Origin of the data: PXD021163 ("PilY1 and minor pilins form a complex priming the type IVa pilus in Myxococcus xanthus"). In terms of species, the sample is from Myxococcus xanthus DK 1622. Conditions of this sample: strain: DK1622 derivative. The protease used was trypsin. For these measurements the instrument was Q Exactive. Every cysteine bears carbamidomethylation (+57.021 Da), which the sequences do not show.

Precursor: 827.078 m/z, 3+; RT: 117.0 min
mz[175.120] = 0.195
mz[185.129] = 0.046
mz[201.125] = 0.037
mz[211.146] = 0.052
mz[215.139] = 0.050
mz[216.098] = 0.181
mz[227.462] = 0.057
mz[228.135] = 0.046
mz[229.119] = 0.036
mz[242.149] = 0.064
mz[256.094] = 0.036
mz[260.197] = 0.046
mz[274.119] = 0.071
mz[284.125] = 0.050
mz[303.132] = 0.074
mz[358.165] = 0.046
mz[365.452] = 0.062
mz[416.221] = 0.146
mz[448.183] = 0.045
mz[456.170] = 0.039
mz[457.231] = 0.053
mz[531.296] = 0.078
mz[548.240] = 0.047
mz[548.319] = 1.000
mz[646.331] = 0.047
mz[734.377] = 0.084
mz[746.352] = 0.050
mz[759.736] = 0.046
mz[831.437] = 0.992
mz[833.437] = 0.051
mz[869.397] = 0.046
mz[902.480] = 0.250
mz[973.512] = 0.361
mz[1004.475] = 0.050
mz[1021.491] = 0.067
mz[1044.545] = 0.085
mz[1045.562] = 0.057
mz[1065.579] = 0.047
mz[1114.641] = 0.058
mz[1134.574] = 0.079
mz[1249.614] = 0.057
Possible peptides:
  TNSYVVDELIDWAAAPADPIYR: 99%
Calculated monoisotopic mass: 2478.2067 Da; Matched intensity: 83%; Bond coverage: 12 of 21; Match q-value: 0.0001; Organism: Myxococcus xanthus; Residues whose order the peaks leave open: T1-N2, Y4-L9, A17-D18, P19-Y21
Annotation: y4 = 548.319, y7 = 831.437, y9 = 973.512, y8 = 902.480, y1 = 175.120, b2 = 216.098, y7(2+) = 416.221, y10 = 1044.545, y6 = 734.377, b10 = 1134.574, y4-NH3 = 531.296, b3 = 303.132, b9 = 1021.491, b11 = 1249.614, int. VDEL = 457.231, int. PI = 211.146, int. PAD = 284.125, b9-NH3 = 1004.475, b5-NH3 = 548.240, b6-H2O = 646.331, int. DEL = 358.165, b4-H2O = 448.183, int. ID-CO = 201.125, int. ID = 229.119